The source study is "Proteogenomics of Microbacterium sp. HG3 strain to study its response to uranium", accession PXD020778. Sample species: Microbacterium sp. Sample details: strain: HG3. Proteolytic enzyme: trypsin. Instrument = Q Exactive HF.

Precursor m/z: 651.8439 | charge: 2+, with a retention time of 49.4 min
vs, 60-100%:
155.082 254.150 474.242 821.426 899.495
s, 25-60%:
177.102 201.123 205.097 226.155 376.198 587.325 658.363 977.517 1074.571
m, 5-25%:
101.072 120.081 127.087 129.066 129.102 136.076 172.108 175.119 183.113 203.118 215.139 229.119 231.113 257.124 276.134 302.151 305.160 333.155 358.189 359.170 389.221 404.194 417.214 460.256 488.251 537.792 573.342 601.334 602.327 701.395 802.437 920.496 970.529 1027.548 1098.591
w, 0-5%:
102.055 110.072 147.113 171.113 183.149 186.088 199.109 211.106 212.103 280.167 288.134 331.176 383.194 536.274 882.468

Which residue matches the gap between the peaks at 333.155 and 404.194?
Taking the difference yields 71.039, in agreement with alanine (A), residue mass 71.037.

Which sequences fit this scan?
GFAGAPTVGQLER
Reliability: almost certain
Next best: none

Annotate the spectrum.
175.119 [y1] | 602.327 [y5] | 701.395 [y6] | 802.437 [y7] | 899.495 [y8] | 970.529 [y9] | 1027.548 [y10] | 1098.591 [y11] | 205.097 [b2] | 276.134 [b3] | 333.155 [b4] | 404.194 [b5] | 882.468 [y8-NH3] | 177.102 [a2] | 305.160 [a4] | 376.198 [a5] | 101.072 [imm(Q)] | 102.055 [imm(E)] | 120.081 [imm(F)]
Likely co-fragmented peptide: EVPGVYALGGGGAR/2 at m/z 651.84, with 229.119 [b2] | 383.194 [b4] | 474.242 [y6] | 587.325 [y7] | 658.363 [y8] | 821.426 [y9] | 920.496 [y10] | 977.517 [y11] | 1074.571 [y12]